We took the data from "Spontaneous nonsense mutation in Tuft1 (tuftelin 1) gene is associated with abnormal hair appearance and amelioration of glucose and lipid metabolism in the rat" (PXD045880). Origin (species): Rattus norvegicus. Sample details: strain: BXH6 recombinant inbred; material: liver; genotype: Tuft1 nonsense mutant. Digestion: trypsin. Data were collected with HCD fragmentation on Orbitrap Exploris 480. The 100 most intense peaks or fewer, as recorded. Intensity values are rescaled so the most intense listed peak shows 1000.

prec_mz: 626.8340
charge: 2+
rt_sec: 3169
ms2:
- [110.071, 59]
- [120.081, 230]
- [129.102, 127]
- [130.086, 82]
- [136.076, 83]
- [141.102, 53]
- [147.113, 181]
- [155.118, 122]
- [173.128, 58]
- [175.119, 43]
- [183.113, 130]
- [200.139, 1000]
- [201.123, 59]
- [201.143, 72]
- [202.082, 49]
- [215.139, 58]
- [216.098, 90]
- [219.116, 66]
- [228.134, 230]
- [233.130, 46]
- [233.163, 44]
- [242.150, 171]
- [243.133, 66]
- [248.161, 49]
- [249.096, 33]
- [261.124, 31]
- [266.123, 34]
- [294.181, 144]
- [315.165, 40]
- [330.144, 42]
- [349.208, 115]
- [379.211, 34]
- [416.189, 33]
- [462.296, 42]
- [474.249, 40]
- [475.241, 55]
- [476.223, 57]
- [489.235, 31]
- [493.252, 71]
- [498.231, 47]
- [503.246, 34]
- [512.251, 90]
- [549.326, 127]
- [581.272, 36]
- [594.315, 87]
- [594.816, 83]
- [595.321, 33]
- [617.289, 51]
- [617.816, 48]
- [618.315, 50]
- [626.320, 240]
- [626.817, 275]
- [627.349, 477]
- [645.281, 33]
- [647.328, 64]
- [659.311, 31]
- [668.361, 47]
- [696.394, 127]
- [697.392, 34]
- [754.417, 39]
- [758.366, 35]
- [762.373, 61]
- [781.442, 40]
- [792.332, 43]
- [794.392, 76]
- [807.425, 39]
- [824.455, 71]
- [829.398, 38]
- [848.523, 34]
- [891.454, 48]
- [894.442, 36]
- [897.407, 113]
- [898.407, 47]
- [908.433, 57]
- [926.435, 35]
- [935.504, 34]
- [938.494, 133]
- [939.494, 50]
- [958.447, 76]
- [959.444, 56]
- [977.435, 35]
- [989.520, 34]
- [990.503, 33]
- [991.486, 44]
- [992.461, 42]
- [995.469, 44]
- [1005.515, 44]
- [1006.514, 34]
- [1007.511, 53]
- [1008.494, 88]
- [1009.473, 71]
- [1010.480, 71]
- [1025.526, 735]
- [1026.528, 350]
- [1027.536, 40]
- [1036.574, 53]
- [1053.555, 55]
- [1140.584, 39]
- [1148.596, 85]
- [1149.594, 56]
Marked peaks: imm(F) = 120.081, y1-18 = 129.102, y1-17 = 130.086, y1 = 147.113, internal-IS-28 = 173.128, internal-IS-18 = 183.113, a2 = 200.139, internal-IS = 201.123, a2 M+1 = 201.143, internal-SN = 202.082, internal-IT = 215.139, b2 = 228.134, y2 = 248.161, b3 = 315.165, internal-SNQ = 330.144, y3 = 349.208, y4 = 462.296, y5 = 549.326, prec-17^2+ = 618.315, y6 = 696.394, y6 M+1 = 697.392, y7-17 = 807.425, y7 = 824.455, y8 = 938.494, y8 M+1 = 939.494, y9-18 = 1007.511, y9-17 = 1008.494, y9 = 1025.526, y9 M+1 = 1026.528, y9 M+2 = 1027.536
Best hit: NISNQFSITTK, secure, 99%
Elemental formula: C54H89N15O19 | Theoretical neutral mass: 1251.6459 Da | Error: +6.0 ppm | Bonds covered: 9 of 10 | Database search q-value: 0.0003 | Protein match: Secernin 3 (Scrn3, A0A0G2K189) | Residues the ladder does not order: N1-I2
Likely also present: M[Oxidation]VNHFIAEFK (2+, m/z 626.32): y2 = 294.181, b5 = 645.281, y6 = 754.417, b6 = 758.366, b7 = 829.398, b8 = 958.447, y8 = 1005.515